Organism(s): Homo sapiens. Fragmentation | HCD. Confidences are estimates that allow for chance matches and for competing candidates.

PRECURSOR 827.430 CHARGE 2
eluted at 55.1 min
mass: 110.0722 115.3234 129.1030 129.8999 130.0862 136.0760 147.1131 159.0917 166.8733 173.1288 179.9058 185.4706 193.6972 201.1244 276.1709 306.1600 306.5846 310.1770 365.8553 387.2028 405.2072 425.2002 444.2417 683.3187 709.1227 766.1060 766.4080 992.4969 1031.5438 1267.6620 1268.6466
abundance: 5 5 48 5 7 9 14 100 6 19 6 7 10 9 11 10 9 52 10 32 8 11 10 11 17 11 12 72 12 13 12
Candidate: SLWFKPEELVDYK
ID confidence: 99%
Molecular formula: C80H116N16O22; Calculated mass: 1652.8450 Da; Bond coverage: 7 of 12; Residues whose order the peaks leave open: S1-L2, F4-K5, P6-E7, E8-V10
Peak assignments:
y1	147.1131
y2	310.1770
y3	425.2002
y6	766.4080
y8	992.4969
y10	1267.6620
b2	201.1244
b3	387.2028
y1-H2O	129.1030
y1-NH3	130.0862
a2	173.1288
internal FK	276.1709
immonium Y	136.0760
immonium W	159.0917